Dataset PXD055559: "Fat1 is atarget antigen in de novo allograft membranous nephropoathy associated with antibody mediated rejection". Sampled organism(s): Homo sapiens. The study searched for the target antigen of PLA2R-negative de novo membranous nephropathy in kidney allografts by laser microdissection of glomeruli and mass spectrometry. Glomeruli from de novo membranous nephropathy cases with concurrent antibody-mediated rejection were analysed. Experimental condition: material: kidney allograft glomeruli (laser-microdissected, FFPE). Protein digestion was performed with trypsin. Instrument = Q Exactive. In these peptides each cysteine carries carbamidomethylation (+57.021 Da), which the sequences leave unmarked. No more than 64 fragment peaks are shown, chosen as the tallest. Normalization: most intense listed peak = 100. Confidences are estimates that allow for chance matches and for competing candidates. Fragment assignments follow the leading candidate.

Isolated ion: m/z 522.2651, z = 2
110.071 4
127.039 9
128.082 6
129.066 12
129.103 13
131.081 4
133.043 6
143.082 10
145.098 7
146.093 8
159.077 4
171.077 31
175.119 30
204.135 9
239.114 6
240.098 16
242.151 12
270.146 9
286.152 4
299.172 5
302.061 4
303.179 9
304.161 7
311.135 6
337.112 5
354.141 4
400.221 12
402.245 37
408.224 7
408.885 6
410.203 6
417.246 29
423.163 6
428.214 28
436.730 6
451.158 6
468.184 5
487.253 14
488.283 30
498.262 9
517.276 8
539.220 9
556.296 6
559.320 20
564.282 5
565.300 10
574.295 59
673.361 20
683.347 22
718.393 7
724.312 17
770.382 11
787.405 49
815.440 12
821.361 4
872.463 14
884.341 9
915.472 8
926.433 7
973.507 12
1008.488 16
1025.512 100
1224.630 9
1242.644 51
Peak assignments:
ion	m/z
y1 +R	175.119
y2 +E	304.161
y3 +L	417.246
y4 +A	488.283
y5 +A	559.320
y6 +N	673.361
y7 +N	787.405
y8 +Q	915.472
y2-H2O	286.152
y3-NH3	400.221
y7-NH3	770.382
b2-H2O	239.114
b2-NH3	240.098
b3-NH3	354.141
b4-NH3	468.184
b5-NH3	539.220
Top candidate: QQNNAALER, 0.99
Calculated monoisotopic mass: 1042.5156 Da
Mass error: +0.1 ppm
Share of listed intensity explained: 28%
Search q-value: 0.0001
Measured neutral mass: 1042.516 Da